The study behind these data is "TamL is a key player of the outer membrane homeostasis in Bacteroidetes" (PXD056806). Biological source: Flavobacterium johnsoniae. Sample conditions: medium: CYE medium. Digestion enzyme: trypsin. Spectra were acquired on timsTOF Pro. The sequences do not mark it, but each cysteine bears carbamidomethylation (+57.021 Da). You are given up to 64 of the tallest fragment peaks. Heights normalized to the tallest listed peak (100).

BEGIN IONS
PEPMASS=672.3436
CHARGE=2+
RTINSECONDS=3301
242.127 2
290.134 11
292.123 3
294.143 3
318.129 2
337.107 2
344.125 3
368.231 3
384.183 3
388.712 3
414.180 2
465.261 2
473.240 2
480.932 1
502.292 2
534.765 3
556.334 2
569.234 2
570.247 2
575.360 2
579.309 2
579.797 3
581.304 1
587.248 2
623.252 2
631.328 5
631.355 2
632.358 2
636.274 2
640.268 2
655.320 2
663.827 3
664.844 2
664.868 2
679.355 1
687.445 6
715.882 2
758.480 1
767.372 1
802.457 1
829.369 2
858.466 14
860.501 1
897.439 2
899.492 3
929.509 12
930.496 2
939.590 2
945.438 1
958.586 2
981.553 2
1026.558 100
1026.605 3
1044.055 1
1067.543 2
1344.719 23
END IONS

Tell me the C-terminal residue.
It is lysine (K).

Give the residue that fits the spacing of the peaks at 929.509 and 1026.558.
It works out to 97.049, which fits proline (P) (residue mass 97.053).

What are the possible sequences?
WMPAGGIEQNIK, almost certain

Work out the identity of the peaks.
a2+ 290.134 | b2+ 318.129 | y9++ 465.261 | y4+ 502.292 | y11++ 579.309 | y5+ 631.328 | precursor-NH3++ 663.827 | y8+ 858.466 | y9+ 929.509 | y10+ 1026.558

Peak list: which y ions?
y4, y5, y8, y9, y10 and y11.

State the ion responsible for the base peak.
Identity of m/z 1026.558: y10+ - the last 10 residues (PAGGIEQNIK), charge 1+.

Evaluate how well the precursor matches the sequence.
From the calculated m/z, 672.3425, an error of +1.7 ppm follows.